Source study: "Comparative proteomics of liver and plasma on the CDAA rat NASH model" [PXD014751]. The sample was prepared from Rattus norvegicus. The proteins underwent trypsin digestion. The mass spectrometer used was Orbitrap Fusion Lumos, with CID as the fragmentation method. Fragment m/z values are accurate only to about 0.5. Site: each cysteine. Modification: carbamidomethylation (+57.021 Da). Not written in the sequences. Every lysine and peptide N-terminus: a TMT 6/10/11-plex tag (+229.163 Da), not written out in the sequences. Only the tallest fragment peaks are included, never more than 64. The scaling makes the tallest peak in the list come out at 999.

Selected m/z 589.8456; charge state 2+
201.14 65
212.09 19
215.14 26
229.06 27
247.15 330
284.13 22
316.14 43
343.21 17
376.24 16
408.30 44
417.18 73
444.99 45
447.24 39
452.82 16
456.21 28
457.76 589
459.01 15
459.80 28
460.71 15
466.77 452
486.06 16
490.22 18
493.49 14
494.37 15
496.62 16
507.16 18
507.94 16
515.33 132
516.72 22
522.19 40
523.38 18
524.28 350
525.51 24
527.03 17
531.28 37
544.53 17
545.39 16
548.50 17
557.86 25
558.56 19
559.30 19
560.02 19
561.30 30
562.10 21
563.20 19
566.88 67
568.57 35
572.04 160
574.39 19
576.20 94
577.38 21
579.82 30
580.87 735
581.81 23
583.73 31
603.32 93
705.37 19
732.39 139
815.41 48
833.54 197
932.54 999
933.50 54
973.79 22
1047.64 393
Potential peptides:
* LLFETVDI (leaning, 75%)
* ILFETVDL (doubtful, 25%)
Observed mass: 1177.677 Da
Annotation under the best match:
| m/z | ion |
|---|---|
| 247.15 | y2 |
| 447.24 | y4 |
| 576.20 | y5 |
| 456.21 | b2 |
| 603.32 | b3 |
| 732.39 | b4 |
| 833.54 | b5 |
| 932.54 | b6 |
| 1047.64 | b7 |
| 229.06 | y2-H2O |
| 815.41 | b5-H2O |
| 580.87 | p-H2O²⁺ |
| 577.38 | y5 13C |
| 933.50 | b6 13C |